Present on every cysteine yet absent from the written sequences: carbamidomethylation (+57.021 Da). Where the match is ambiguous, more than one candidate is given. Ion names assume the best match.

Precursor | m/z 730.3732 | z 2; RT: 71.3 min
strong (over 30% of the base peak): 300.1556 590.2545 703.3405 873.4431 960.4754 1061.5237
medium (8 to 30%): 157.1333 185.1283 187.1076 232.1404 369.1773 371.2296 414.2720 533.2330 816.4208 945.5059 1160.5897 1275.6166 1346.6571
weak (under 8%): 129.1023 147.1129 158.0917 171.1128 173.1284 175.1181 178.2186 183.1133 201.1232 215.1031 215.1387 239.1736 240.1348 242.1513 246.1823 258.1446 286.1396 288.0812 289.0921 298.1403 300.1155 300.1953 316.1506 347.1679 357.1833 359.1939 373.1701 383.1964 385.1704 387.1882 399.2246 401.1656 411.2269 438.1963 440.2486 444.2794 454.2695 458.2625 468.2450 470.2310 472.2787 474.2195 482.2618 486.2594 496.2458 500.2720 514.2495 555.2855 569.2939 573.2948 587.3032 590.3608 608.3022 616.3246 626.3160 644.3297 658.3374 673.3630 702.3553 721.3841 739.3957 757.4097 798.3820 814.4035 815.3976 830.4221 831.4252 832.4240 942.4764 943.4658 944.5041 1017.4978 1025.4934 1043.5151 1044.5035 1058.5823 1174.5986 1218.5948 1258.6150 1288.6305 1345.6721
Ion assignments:
* 157.13 = a2
* 158.09 = y1-NH3
* 173.13 = int. VT-CO
* 175.12 = y1
* 183.11 = int. VT-H2O
* 185.13 = b2
* 187.11 = int. DV-CO
* 201.12 = int. VT
* 215.10 = int. DV
* 232.14 = y2
* 240.13 = int. SGL-H2O
* 258.14 = int. SGL
* 298.14 = int. DVT-H2O
* 300.16 = b3
* 316.15 = int. DVT
* 347.17 = y3
* 359.19 = int. TSGL
* 371.23 = a4
* 387.19 = int. ADVT
* 399.22 = b4
* 472.28 = a5
* 482.26 = b5-H2O
* 500.27 = b5
* 533.23 = y5
* 569.29 = b6-H2O
* 587.30 = b6
* 590.25 = y6
* 626.32 = b7-H2O
* 644.33 = b7
* 703.34 = y7
* 739.40 = b8-H2O
* 757.41 = b8
* 816.42 = y8
* 873.44 = y9
* 960.48 = y10
* 1043.52 = y11-H2O
* 1044.50 = y11-NH3
* 1061.52 = y11
* 1160.59 = y12
* 1275.62 = y13
* 1346.66 = y14
Ranking:
  IADVTSGLIGGEDGR | 99%
Modifications: none
Elemental formula: C60H102N18O24
Calculated monoisotopic mass: 1458.7314 Da
Precursor mass error: +0.3 ppm
Share of listed intensity explained: 81%
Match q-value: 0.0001
Residues whose order the peaks leave open: G11-E12
Probably mixed in: LGDDLLQCQPAVK/2 at m/z 728.88, with y1 147.11, b2 171.11, y2 246.18, b3 286.14, b4 401.17, y4 414.27, b5 514.25, y7 830.42

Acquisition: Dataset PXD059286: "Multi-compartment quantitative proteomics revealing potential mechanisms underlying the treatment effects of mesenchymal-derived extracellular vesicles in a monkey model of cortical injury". The origin of the sample is Macaca mulatta. Aged female rhesus monkeys received a cortical injury to the hand area of primary motor cortex and were given intravenous vehicle (PBS) or mesenchymal stromal cell-derived extracellular vesicles; brain tissue, CSF and plasma proteomes were profiled over time. These runs are depleted plasma collected 14 days after injury, before the second infusion, from six monkeys. The sample: material: depleted plasma; health: cortical injury of primary motor cortex; time: 14 days after injury (before second infusion). The digestion used trypsin. Data were collected with HCD fragmentation on Orbitrap Fusion Lumos.